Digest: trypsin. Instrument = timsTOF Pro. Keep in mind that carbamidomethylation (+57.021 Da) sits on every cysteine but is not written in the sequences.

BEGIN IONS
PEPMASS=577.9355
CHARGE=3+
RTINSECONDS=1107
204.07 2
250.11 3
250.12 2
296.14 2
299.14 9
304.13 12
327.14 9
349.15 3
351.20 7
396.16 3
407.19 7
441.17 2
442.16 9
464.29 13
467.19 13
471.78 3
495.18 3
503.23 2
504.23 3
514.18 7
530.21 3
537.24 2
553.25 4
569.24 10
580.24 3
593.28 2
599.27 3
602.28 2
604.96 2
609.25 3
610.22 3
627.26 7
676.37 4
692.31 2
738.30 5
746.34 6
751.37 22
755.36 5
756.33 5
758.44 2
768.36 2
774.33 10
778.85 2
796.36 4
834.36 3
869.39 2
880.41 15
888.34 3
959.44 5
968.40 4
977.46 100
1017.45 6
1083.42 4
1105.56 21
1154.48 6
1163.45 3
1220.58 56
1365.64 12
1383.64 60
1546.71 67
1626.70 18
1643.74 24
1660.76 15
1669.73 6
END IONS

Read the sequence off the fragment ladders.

The precursor sits at m/z 577.9355 with charge 3+, so the neutral mass is 1730.785 Da.

In the y series, reading runs from the C-terminus and begins at water plus a proton (19.018):
y ion 351.20: +332.18 = an unresolved gap
y ion 464.29: +113.09 = L/I
y ion 751.37: +287.08 = an unresolved gap
y ion 880.41: +129.04 = E
y ion 977.46: +97.05 = P
y ion 1105.56: +128.10 = K
y ion 1220.58: +115.02 = D
y ion 1383.64: +163.06 = Y
y ion 1546.71: +163.07 = Y
y ion 1660.76: +114.05 = N
The whole peptide (MH+) lies 71.03 above the last y ion, matching A

That gives ANYYDKPE[gap 287.08]L[gap 332.18]; these steps do not settle the rest. Read L as L or I.

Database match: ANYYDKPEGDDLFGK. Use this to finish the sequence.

The gap of 287.08 is GDD, calculated 287.075.
The gap of 332.18 is FGK, calculated 332.185.
Total: 1730.779 Da calculated, 1730.785 Da from the precursor.

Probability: 99%
Peaks accounted for: {"351.20": "y3", "464.29": "y4", "751.37": "y7", "880.41": "y8", "977.46": "y9", "1105.56": "y10", "1220.58": "y11", "1383.64": "y12", "1546.71": "y13", "1660.76": "y14", "349.15": "b3", "959.44": "y9-H2O", "602.28": "y11-NH3++", "1365.64": "y12-H2O", "1643.74": "y14-NH3", "610.22": "b5-NH3", "756.33": "b13-NH3++", "442.16": "int YYD", "514.18": "int PEGDD"}